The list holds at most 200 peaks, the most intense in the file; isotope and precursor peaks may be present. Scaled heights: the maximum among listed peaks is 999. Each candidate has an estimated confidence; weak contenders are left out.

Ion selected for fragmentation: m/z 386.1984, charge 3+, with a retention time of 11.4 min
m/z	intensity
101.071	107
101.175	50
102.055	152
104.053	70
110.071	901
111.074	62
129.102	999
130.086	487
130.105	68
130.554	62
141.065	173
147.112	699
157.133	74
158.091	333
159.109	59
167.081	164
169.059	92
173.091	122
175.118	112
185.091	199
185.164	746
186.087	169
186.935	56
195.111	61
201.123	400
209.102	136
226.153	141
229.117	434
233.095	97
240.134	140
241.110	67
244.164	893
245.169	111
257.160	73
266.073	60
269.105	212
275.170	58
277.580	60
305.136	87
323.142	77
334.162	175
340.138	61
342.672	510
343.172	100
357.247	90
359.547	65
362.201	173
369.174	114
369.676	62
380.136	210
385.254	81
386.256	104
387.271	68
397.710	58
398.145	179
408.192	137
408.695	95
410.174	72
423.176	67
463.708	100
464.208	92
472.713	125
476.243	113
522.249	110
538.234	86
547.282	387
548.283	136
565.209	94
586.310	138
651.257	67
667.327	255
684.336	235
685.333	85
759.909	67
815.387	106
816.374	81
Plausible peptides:
1) IVEMHANSQK (99%)
Precursor error: +2.4 ppm | Precursor neutral mass: 1155.573 Da | Order taken from the database: none
Peak assignments: 101.071 -> Imm-Q, 102.055 -> Imm-E, 104.053 -> Imm-M, 110.071 -> Imm-H, 111.074 -> Imm-H iso1, 129.102 -> y1-H2O, 130.086 -> y1-NH3, 130.105 -> y1-H2O iso1, 147.112 -> y1, 158.091 -> internal AN-CO, 173.091 -> y3-NH3 2+, 185.164 -> a2, 186.087 -> internal AN, 201.123 -> internal VE-CO, 209.102 -> internal HA, 229.117 -> internal VE, 241.110 -> internal MH-CO, 257.160 -> y2-H2O, 269.105 -> internal MH, 275.170 -> y2, 323.142 -> internal HAN, 334.162 -> y6-NH3 2+, 342.672 -> y6 2+, 343.172 -> y6 2+ iso1, 362.201 -> y3, 380.136 -> internal EMH-H2O, 398.145 -> internal EMH, 408.192 -> y7 2+, 408.695 -> y7 2+ iso1, 410.174 -> internal HANS, 463.708 -> y8-H2O 2+, 464.208 -> y8-H2O 2+ iso1, 472.713 -> y8 2+, 476.243 -> y4, 522.249 -> y9 2+, 547.282 -> y5, 548.283 -> y5 iso1, 684.336 -> y6, 685.333 -> y6 iso1, 815.387 -> y7

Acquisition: Enzyme: trypsin. Spectra were acquired by HCD fragmentation; the instrument was Q Exactive.